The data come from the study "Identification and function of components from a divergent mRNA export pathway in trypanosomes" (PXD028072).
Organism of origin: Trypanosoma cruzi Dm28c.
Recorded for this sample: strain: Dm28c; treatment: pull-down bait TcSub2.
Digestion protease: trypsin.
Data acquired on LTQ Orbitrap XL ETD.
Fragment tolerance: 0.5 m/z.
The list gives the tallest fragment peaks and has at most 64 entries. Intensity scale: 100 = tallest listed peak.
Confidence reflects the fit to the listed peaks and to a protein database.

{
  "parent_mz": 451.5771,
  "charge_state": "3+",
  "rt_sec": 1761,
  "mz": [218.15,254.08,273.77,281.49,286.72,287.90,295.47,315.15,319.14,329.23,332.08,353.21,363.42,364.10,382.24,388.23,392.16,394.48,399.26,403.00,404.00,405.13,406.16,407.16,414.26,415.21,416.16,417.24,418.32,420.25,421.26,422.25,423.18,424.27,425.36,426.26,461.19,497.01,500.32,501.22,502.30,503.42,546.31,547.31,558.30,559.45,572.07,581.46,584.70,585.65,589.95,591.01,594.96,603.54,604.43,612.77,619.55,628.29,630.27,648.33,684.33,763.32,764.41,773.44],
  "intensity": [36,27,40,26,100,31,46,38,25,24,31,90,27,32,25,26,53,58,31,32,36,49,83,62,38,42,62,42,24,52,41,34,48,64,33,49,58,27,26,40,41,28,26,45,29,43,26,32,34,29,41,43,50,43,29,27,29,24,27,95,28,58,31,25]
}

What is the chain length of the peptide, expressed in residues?
The peptide is 12 residues long.

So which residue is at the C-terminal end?
Lysine, K.

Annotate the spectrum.
y(2) 218.15
y(3) 319.14
y(5) 547.31
y(6) 648.33
y(7) 763.32
y(7)^2+ 382.24
b(3) 315.15
b(6)^2+ 353.21
b(7)^2+ 404.00
b(8)^2+ 461.19
y(7) M+1 764.41

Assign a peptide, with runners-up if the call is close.
RGTKFDTDLTAK - very strong

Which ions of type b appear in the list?
b3, b6, b7 and b8.

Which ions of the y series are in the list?
y2, y3, y5, y6 and y7.

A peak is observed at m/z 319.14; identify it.
Ion y(3) is the peak at m/z 319.14: the last 3 residues (TAK), charge 1+.

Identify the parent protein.
pyruvate, phosphate dikinase (TCDM_00696, V5BBD4), residues 169 to 180.